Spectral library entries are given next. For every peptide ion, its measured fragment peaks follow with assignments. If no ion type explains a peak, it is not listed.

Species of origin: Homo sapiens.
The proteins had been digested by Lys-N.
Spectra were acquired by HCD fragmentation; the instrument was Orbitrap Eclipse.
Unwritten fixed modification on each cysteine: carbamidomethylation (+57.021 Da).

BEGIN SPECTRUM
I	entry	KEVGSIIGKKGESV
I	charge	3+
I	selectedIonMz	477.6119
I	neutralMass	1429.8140
            m/z (Th)    RelativeIntensity                  ion
--------------------------------------------------------------
             205.117                   23                   y2
             244.128                   27         internal VGS
             471.937                   32           prec-NH3³⁺
             473.272                   35                   a5
             501.265                   46                   b5
             519.276                   30                   y5
             537.812                   33                y11²⁺
             587.335                   31                y12²⁺
             597.321                   25               b6-NH3
             614.349                   53                   b6
             651.863                   41                y13²⁺
             704.394                  100                   y7
             817.481                   40                   y8
END SPECTRUM
Est. probability: 99%

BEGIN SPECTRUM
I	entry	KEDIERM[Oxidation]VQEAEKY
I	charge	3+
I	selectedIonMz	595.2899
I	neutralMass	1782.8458
            m/z (Th)    RelativeIntensity                  ion
--------------------------------------------------------------
             136.076                  100           Y immonium
             182.080                   51                   y1
             240.134                   99               b2-H2O
             258.143                   23                   b2
             310.175                   53                   y2
             564.772                   23             b9-NH3²⁺
             573.287                   37                 b9²⁺
             573.956                   42         prec-CH4SO³⁺
             589.609                   49           prec-NH3³⁺
             629.291                   25            b10-NH3²⁺
             637.802                   49                b10²⁺
             664.324                   21            b11-H2O²⁺
             664.814                   33            b11-NH3²⁺
             673.319                   57                b11²⁺
             697.334                   24            y11-H2O²⁺
             706.350                   43                y11²⁺
             729.335                   26            b12-NH3²⁺
             737.847                   50                b12²⁺
             763.864                   34                y12²⁺
             828.380                   30                y13²⁺
END SPECTRUM
Est. probability: 99%

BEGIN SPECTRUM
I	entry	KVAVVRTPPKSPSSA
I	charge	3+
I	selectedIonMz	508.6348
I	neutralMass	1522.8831
            m/z (Th)    RelativeIntensity                  ion
--------------------------------------------------------------
             143.118                    5       internal VA-CO
             157.096                    9       internal SP-CO
             159.076                    4               y2-H2O
             171.113                    9          internal VA
             177.087                   15                   y2
             185.092                   21          internal SP
             200.175                    4                   a2
             210.159                    7               b2-H2O
             211.143                    8               b2-NH3
             228.171                    5                   b2
             254.114                    6     internal SPS-H2O
             264.119                    4                   y3
             272.125                    5         internal SPS
             343.162                    4               y4-H2O
             361.171                   38                   y4
             426.282                    6                 b8²⁺
             430.194                    4               y5-H2O
             448.201                   15                   y5
             502.959                   25           prec-NH3³⁺
             563.818                    6                y11²⁺
             573.854                    8            b11-NH3²⁺
             582.372                    9                b11²⁺
             604.345                    5            y12-H2O²⁺
             613.346                   15                y12²⁺
             639.860                   12            y13-H2O²⁺
             648.866                  100                y13²⁺
             673.350                    5                   y7
             689.397                    8            y14-H2O²⁺
             698.399                   56                y14²⁺
             770.400                   12                   y8
             948.602                   18                   b9
END SPECTRUM
Est. probability: 99%

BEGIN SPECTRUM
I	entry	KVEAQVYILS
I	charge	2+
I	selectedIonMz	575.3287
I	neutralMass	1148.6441
            m/z (Th)    RelativeIntensity                  ion
--------------------------------------------------------------
             136.075                   81           Y immonium
             199.181                    5       internal IL-CO
             201.122                   12               y2-H2O
             219.133                   28                   y2
             227.175                    7          internal IL
             311.134                    5     internal EAQ-H2O
             329.146                    5         internal EAQ
             357.216                    5                   b3
             428.211                    6        internal VEAQ
             556.311                   22                   b5
             627.381                   10                   a6
             638.355                    6               b6-NH3
             655.375                  100                   b6
             790.448                   10                   a7
             801.411                    9               b7-NH3
             818.439                   86                   b7
             903.529                   14                   a8
             914.492                    7               b8-NH3
             931.521                   68                   b8
END SPECTRUM
Est. probability: 99%